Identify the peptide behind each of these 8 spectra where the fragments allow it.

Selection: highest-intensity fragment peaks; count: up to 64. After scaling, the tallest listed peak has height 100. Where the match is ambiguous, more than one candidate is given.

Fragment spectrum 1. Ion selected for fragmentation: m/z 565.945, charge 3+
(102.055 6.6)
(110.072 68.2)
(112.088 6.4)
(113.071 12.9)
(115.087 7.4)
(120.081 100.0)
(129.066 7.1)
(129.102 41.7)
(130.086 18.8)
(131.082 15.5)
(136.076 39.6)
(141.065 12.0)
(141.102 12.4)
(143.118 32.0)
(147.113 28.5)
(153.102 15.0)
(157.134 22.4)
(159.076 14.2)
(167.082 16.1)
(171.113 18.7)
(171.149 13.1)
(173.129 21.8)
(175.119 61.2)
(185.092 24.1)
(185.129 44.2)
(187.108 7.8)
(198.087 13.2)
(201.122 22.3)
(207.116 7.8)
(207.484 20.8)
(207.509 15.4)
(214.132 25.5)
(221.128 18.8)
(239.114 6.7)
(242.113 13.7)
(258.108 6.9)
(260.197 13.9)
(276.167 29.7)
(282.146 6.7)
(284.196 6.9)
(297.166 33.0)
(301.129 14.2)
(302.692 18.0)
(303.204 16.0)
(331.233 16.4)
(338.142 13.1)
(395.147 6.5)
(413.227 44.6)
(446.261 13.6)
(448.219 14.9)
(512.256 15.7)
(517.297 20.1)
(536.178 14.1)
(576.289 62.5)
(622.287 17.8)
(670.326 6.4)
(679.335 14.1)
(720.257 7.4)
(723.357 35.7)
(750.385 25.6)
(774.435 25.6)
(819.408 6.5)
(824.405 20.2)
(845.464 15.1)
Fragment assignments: y1 +K at 147.113, y2 +L at 260.197, y3 +A at 331.233, y4 +D at 446.261, y5 +A at 517.297, y8 +GSL at 774.435, y9 +A at 845.464, y1-H2O at 129.102, y1-NH3 at 130.086, b3-H3PO4 at 258.108, b5-H2O at 536.178, b7-H2O at 720.257
Candidate peptides:
1) SST[Phospho]PTPSIAGSLADALK (prob. 35%)
2) SSTPT[Phospho]PSIAGSLADALK (prob. 20%)
3) SS[Phospho]TPTPSIAGSLADALK (prob. 15%)
4) S[Phospho]STPTPSIAGSLADALK (prob. 10%)
These differ only in where the modification sits.

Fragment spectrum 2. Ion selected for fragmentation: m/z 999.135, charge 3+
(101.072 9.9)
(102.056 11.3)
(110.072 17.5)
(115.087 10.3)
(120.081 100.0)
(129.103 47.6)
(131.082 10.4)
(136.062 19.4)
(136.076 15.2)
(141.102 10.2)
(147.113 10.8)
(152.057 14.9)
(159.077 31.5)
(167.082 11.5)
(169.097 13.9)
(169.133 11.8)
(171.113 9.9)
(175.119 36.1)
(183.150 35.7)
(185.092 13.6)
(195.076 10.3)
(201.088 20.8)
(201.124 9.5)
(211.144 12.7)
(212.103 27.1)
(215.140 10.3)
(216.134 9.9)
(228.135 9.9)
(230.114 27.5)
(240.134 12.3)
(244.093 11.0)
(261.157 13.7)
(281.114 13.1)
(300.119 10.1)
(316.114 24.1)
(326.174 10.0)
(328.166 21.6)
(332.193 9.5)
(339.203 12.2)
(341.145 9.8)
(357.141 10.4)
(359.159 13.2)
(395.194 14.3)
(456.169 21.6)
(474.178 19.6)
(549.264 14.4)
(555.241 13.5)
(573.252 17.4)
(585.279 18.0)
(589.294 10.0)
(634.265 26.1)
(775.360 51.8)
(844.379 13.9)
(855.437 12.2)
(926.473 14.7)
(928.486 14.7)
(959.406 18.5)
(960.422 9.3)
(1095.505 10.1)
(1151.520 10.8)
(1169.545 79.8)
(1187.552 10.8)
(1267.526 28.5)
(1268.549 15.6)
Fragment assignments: y1 +R at 175.119, y5 at 549.264, y7 +PE at 775.360, y11 at 1267.526, y11++ at 634.265, b2 +SA at 159.077, b3 +A at 230.114, b4 +E at 359.159, b6 +DV at 573.252, y8-H3PO4 at 844.379, y9-H3PO4 at 959.406, y11-H3PO4 at 1169.545, y11-H3PO4++ at 585.279, b3-H2O at 212.103, b4-H2O at 341.145, b5-H2O at 456.169, b6-H2O at 555.241, a2 at 131.082, internal VA at 171.113, internal PI-CO at 183.150, internal AE at 201.088, internal PI at 211.144, internal TI at 215.140, internal SK at 216.134, internal AED at 316.114, internal PID at 326.174, imm(E) at 102.056, imm(F) at 120.081
Candidate peptides:
1) SAAEDVATSKPNPFTIVPIDS[Phospho]PESSAER (prob. 90%)
Molecular formula: C125H200N33O50P

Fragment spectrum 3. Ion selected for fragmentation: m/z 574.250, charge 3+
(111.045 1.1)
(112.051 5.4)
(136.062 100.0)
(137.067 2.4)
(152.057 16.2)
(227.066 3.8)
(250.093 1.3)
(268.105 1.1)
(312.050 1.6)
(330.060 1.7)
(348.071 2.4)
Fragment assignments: nothing assigned
Candidate peptides:
1) HQVNGSASAGAS[Phospho]PSGTGR (prob. 35%)
2) HQVNGSASAGASPS[Phospho]GTGR (prob. 5%)
3) HQVNGSAS[Phospho]AGASPSGTGR (prob. 5%)
4) HQVNGS[Phospho]ASAGASPSGTGR (prob. 5%)
These differ only in where the modification sits.

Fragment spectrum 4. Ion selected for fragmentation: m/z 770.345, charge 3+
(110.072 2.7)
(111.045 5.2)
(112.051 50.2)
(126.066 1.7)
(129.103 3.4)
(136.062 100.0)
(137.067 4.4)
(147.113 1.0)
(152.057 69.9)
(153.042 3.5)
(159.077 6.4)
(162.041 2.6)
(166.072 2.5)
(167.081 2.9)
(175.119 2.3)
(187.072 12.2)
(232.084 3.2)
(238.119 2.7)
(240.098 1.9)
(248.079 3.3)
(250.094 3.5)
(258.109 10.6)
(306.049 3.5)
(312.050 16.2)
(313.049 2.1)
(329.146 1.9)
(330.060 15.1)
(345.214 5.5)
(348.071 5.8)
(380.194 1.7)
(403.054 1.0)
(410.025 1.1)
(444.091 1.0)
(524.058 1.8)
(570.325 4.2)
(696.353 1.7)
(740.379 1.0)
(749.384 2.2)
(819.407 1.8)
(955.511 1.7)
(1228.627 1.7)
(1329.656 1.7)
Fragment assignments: y1 +K at 147.113, y3 +PT at 345.214, y5 +PQ at 570.325, y12 at 1228.627, y13 +T at 1329.656, y15++ +PA at 749.384, b2 +DA at 187.072, b3 +A at 258.109, b4 +A at 329.146, y1-H2O at 129.103, y15-H2O++ at 740.379, y17-H3PO4++ at 819.407, b3-H2O at 240.098, a2 at 159.077
Candidate peptides:
1) DAAASGTAS[Phospho]PATGESGEAKPQPTK (prob. 80%)

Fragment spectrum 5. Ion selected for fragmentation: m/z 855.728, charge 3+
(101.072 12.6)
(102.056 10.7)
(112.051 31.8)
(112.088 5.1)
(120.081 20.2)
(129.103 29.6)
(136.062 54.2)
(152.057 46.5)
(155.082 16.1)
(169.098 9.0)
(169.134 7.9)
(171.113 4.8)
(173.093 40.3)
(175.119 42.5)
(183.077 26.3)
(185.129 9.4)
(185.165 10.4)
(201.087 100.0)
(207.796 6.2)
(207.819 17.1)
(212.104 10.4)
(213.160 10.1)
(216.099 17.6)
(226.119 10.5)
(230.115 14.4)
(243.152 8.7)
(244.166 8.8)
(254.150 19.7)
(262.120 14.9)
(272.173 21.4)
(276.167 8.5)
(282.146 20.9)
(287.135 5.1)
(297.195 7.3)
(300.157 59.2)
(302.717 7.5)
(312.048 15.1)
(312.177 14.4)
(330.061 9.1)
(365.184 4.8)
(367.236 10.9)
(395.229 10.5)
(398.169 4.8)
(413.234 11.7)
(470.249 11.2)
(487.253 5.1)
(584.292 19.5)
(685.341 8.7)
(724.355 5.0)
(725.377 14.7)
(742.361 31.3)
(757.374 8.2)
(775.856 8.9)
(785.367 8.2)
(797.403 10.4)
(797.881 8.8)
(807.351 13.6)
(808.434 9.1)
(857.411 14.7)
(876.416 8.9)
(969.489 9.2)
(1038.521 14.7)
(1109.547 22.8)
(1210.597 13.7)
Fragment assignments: y1 +R at 175.119, y2 +H at 312.177, y4 +GT at 470.249, y5 +N at 584.292, y6 +T at 685.341, y7 +G at 742.361, y9 +LN at 969.489, b2 +EA at 201.087, b3 +V at 300.157, b4 +L at 413.234, y7-H2O at 724.355, y10-H3PO4 at 1038.521, y11-H3PO4 at 1109.547, y12-H3PO4 at 1210.597, y16-H3PO4++ at 785.367, b2-H2O at 183.077, b3-H2O at 282.146, b4-H2O at 395.229, a1 at 102.056, a2 at 173.093, internal AV at 171.113, internal LA at 185.129, internal VL-CO at 185.165, internal TQ-H2O at 212.104, internal VL at 213.160, internal NT at 216.099, internal TQ at 230.115, internal ANT at 287.135, imm(Q) at 101.072, imm(R-NH3) at 112.088
Candidate peptides:
1) EAVLANTQAGSSQTAS[Phospho]LNGTNGTHR (prob. 98%)
Molecular formula: C99H166N35O43P

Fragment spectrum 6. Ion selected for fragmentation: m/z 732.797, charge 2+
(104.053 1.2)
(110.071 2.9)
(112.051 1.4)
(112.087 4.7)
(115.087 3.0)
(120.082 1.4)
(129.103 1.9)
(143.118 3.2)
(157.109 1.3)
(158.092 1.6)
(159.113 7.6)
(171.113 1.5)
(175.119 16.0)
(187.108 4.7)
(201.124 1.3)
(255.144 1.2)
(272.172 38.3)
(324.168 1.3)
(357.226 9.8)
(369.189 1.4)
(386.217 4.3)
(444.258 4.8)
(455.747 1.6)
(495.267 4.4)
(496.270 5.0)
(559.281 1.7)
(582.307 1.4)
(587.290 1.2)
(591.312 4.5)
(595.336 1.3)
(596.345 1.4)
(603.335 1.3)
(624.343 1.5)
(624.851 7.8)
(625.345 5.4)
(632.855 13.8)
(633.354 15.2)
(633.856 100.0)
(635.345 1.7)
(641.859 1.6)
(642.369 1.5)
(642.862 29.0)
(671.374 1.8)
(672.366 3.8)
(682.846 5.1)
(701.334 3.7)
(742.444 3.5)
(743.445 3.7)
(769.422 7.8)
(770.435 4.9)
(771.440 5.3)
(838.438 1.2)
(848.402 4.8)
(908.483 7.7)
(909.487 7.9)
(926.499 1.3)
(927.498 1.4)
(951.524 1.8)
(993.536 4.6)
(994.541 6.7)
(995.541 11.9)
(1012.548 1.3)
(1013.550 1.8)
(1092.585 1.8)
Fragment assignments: y1 +R at 175.119, y3 +PN at 386.217, y5 +SN at 587.290, y6 +N at 701.334, y7 +F at 848.402, y1-H2O at 157.109, y1-NH3 at 158.092, y3-NH3 at 369.189, imm(R-NH3) at 112.087, imm(F) at 120.082
Candidate peptides:
1) TSGGS[Phospho]FFNSNPNR (prob. 70%)
2) TS[Phospho]GGSFFNSNPNR (prob. 15%)
3) T[Phospho]SGGSFFNSNPNR (prob. 5%)
These differ only in where the modification sits.

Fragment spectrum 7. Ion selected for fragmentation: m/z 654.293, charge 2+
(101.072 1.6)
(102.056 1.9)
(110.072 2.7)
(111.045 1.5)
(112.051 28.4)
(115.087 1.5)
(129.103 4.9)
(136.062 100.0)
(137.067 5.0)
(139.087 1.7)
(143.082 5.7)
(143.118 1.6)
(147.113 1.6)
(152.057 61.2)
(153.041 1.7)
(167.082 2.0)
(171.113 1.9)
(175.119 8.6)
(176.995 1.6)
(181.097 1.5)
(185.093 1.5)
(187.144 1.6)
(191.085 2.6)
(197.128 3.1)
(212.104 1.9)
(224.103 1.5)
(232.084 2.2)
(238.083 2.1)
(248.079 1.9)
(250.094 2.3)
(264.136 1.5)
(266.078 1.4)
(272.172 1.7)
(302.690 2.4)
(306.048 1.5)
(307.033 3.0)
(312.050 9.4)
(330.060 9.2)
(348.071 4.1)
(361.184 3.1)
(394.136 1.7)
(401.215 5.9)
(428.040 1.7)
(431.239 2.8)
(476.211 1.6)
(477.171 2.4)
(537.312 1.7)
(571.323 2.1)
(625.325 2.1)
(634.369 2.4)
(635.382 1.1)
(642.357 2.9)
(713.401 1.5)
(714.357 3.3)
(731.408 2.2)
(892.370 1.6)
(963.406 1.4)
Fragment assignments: y1 +R at 175.119, y3 +PE at 401.215, y5 +AV at 571.323, y6 +A at 642.357, y7 +A at 713.401, b2 +AA at 143.082, y6-NH3 at 625.325, b3-H3PO4 at 212.104, a2 at 115.087, imm(E) at 102.056
Candidate peptides:
1) AAS[Phospho]GGGNAAAVPER (prob. 90%)
Molecular formula: C49H83N18O22P

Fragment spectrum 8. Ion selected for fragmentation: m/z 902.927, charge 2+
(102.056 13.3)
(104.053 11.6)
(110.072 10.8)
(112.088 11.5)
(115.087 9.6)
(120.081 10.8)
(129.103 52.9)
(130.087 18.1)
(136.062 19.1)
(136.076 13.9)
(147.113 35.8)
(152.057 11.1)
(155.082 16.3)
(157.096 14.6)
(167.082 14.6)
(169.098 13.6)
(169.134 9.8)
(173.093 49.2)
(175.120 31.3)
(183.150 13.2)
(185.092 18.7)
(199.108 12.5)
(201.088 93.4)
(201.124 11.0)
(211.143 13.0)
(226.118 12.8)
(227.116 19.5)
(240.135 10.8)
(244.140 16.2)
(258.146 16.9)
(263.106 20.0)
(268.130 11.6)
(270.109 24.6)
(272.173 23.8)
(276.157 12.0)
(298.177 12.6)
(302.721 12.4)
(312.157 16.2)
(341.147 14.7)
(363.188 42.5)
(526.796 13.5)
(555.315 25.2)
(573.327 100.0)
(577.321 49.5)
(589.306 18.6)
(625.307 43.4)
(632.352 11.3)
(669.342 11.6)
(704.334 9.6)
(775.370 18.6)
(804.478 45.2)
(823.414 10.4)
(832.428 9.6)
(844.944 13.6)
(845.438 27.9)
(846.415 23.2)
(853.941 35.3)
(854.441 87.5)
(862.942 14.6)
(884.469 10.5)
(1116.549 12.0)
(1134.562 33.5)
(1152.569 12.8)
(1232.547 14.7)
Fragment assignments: y1 +K at 147.113, y2 +E at 276.157, y3 +S at 363.188, y5 +PL at 573.327, y8 +PVD at 884.469, b2 +SR at 244.140, b11 at 1232.547, y1-H2O at 129.103, y1-NH3 at 130.087, y2-H2O at 258.146, y5-H2O at 555.315, b2-NH3 at 227.116, b6-H3PO4 at 625.307, b8-H3PO4 at 823.414, b11-H3PO4 at 1134.562, precursor-H3PO4++ at 853.941, internal TPV at 298.177, internal PVD at 312.157, imm(E) at 102.056, imm(R-NH3) at 112.088
Candidate peptides:
1) SRPQSS[Phospho]PTPVDPLSEK (prob. 55%)
2) SRPQS[Phospho]SPTPVDPLSEK (prob. 25%)
3) SRPQSSPT[Phospho]PVDPLSEK (prob. 5%)
These differ only in where the modification sits.

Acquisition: Sample from Neurospora crassa. Digested with trypsin. Mass spectrometer: Q Exactive.